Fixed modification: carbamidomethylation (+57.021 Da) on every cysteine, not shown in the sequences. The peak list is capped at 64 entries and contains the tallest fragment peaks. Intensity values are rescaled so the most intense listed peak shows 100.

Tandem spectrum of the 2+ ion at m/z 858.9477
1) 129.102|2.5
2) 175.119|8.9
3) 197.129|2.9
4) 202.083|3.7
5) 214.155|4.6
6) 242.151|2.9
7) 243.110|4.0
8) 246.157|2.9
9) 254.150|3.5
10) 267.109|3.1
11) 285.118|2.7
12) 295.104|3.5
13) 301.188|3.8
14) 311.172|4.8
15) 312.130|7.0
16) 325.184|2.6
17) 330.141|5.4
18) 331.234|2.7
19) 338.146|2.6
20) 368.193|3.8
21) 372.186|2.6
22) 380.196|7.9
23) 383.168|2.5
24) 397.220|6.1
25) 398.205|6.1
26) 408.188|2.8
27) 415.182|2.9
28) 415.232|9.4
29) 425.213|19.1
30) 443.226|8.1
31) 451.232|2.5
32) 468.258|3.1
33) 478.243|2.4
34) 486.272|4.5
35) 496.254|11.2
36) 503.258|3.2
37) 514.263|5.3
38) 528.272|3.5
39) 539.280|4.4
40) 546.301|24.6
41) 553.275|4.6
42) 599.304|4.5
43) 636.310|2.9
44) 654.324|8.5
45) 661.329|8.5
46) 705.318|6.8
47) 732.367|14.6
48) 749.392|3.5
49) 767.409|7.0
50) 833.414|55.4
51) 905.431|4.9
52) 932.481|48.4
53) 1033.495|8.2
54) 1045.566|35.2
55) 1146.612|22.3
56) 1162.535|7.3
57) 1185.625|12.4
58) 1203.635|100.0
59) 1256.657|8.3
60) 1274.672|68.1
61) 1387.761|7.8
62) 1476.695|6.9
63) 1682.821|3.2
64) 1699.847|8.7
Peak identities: 175.119 is y1 +R | 246.157 is y2 +A | 546.301 is y5 +SNV | 661.329 is y6 +D | 732.367 is y7 +A | 833.414 is y8 +T | 932.481 is y9 +V | 1045.566 is y10 +L | 1146.612 is y11 +T | 1203.635 is y12 +G | 1274.672 is y13 +A | 1387.761 is y14 +L | 243.110 is b4 | 330.141 is b5 +S | 443.226 is b6 +L | 514.263 is b7 +A | 1185.625 is y12-H2O | 1256.657 is y13-H2O | 312.130 is b5-H2O | 425.213 is b6-H2O | 496.254 is b7-H2O | 553.275 is b8-H2O | 654.324 is b9-H2O | 767.409 is b10-H2O | 415.232 is a6 | 486.272 is a7 | 202.083 is internal-SN | 242.151 is internal-LAG | 372.186 is internal-SNVA
Plausible peptides:
1. AGGGSLAGTLVTADSNVAR: 99%
Mods: none
Elemental formula: C70H121N23O27
Calculated monoisotopic mass: 1715.8802 Da
Error: +0.4 ppm
Bonds covered: 13 of 18
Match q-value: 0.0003
Protein: Phenylacetic acid degradation bifunctional protein PaaZ (paaZ, A0A7H8UH34)

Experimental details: This one is from Enterobacter cloacae. Sample conditions: strain: ATCC 23355; material: cell lysate; extract: streptavidin enrichment of click-labelled proteins. Digestion was done with trypsin. The instrument was Q Exactive Plus. Note that fragments of known charge are reported as if singly charged.